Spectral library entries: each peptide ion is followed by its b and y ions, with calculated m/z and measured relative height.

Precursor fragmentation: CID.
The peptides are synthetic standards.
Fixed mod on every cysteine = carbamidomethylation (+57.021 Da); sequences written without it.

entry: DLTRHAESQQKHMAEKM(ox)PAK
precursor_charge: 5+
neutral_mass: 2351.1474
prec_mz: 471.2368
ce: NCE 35
Mz: [147.113, 158.105, 197.449, 208.447, 218.150, 229.118, 231.623, 232.126, 240.463, 264.142, 275.140, 304.151, 307.823, 315.203, 330.166, 347.685, 353.509, 360.191, 389.523, 396.207, 412.206, 455.723, 461.230, 462.238, 481.580, 486.267, 510.590, 519.752, 521.588, 529.760, 545.267, 577.284, 583.781, 588.281, 590.333, 593.807, 622.970, 623.326, 630.979, 647.829, 657.836, 679.991, 694.363, 708.686, 712.342, 716.358, 719.376, 736.021, 746.381, 765.382, 781.878, 790.413, 817.397, 823.406, 829.903, 865.422, 881.918, 910.438, 921.453, 945.966, 1038.496, 1058.512, 1166.555, 1186.607, 1294.650]
height: [14.6, 4.7, 0.5, 1.4, 7.3, 11.9, 8.1, 8.1, 15.1, 3.8, 2.4, 1.4, 2.4, 54.6, 2.2, 14.0, 47.8, 3.1, 4.0, 6.9, 35.1, 100.0, 38.3, 49.6, 11.5, 23.3, 79.8, 50.5, 22.6, 58.1, 63.0, 21.0, 36.6, 27.5, 12.4, 63.8, 1.6, 26.8, 95.9, 23.5, 8.6, 23.8, 7.6, 4.6, 5.4, 3.0, 5.2, 1.7, 0.8, 7.8, 2.0, 5.9, 6.3, 7.6, 0.2, 1.3, 23.8, 1.9, 1.4, 2.1, 2.2, 0.3, 1.2, 0.1, 0.4]
label: ["y1", "y3^2", "y5^3", "b5^3", "y2", "b2", "y4^2", "b6^3", "y6^3", "y7^3", "b7^3", "b8^3", "y8^3", "y3", "b3", "b6^2", "y9^3", "y6^2", "b10^3", "y10^3", "b7^2", "b8^2", "y8^2", "y4", "y12^3", "b4", "y13^3", "b9^2", "b13^3", "y9^2", "b14^3", "y15^3", "b10^2", "b15^3", "y5", "y10^2", "y16^3", "b5", "b16^3", "b11^2", "y11^2", "b17^3", "b6", "y18^3", "b18^3", "b12^2", "y6", "b19^3", "y19^3", "y13^2", "b13^2", "y7", "b14^2", "b7", "y14^2", "y15^2", "b15^2", "b8", "y8", "b16^2", "b9", "y9", "b10", "y10", "b11"]

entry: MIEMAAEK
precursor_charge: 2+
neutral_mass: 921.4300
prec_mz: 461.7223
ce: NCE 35
Mz: [147.113, 245.132, 276.155, 347.193, 374.174, 396.202, 418.230, 505.215, 549.270, 576.252, 647.289, 678.313, 776.332, 791.397]
height: [0.9, 27.9, 1.1, 2.4, 5.3, 1.5, 2.8, 1.2, 10.6, 0.8, 1.6, 100.0, 1.7, 16.7]
label: ["y1", "b2", "y2", "y3", "b3", "y7^2", "y4", "b4", "y5", "b5", "b6", "y6", "b7", "y7"]

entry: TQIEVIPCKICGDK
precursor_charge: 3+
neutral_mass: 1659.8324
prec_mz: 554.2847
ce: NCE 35
Mz: [230.114, 240.100, 262.140, 319.161, 343.198, 360.689, 440.704, 472.240, 479.192, 489.231, 535.289, 545.773, 571.309, 591.831, 592.276, 595.307, 659.828, 671.846, 684.393, 700.357, 716.370, 720.371, 780.400, 781.445, 880.402, 941.476, 977.454, 1069.571, 1090.538]
height: [11.2, 0.1, 0.2, 0.4, 4.1, 0.3, 1.1, 1.7, 1.6, 8.2, 0.8, 10.9, 1.7, 0.4, 0.6, 5.2, 23.8, 0.5, 2.7, 1.4, 100.0, 0.6, 1.0, 0.7, 1.2, 0.1, 3.3, 0.1, 0.2]
label: ["b2", "y4^2", "y2", "y3", "b3", "y6^2", "y7^2", "b4", "y4", "y8^2", "b9^2", "y9^2", "b5", "b10^2", "y5", "y10^2", "y11^2", "b11^2", "b6", "b12^2", "y12^2", "y6", "y13^2", "b7", "y7", "b8", "y8", "b9", "y9"]

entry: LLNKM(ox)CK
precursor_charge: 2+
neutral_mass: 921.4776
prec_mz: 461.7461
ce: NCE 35
Mz: [147.113, 227.175, 291.641, 307.143, 341.218, 348.662, 388.693, 405.204, 454.179, 469.313, 582.274, 616.349, 696.317, 776.379, 809.401]
height: [2.1, 18.3, 0.6, 5.5, 7.2, 48.4, 4.5, 55.7, 25.9, 5.0, 18.4, 4.9, 100.0, 9.8, 4.4]
label: ["y1", "b2", "y4^2", "y2", "b3", "y5^2", "b6^2", "y6^2", "y3", "b4", "y4", "b5", "y5", "b6", "y6"]

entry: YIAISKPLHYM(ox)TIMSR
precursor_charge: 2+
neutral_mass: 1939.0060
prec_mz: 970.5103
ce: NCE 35
Mz: [277.155, 348.192, 393.191, 461.276, 506.276, 512.303, 527.744, 548.308, 584.286, 607.323, 632.812, 667.352, 676.403, 696.860, 740.376, 754.359, 773.456, 774.418, 796.918, 832.437, 883.454, 886.540, 888.979, 917.422, 1023.599, 1054.481, 1167.565, 1186.662, 1264.618, 1333.697, 1392.713, 1434.745, 1479.745, 1547.829, 1592.829, 1663.866, 1678.870, 1765.902]
height: [2.5, 11.8, 1.7, 4.2, 1.8, 0.3, 1.5, 5.2, 0.1, 2.5, 3.5, 0.3, 6.0, 5.1, 7.4, 3.6, 1.8, 3.0, 8.2, 15.3, 1.1, 3.8, 2.1, 12.6, 7.0, 9.2, 2.8, 3.6, 100.0, 1.3, 6.2, 0.6, 14.5, 2.3, 1.6, 1.4, 1.1, 1.1]
label: ["b2", "b3", "y3", "b4", "y4", "b9^2", "y8^2", "b5", "y9^2", "y5", "y10^2", "b11^2", "b6", "y11^2", "y12^2", "y6", "b7", "b13^2", "y13^2", "y14^2", "b15^2", "b8", "y15^2", "y7", "b9", "y8", "y9", "b10", "y10", "b11", "y11", "b12", "y12", "b13", "y13", "y14", "b14", "b15"]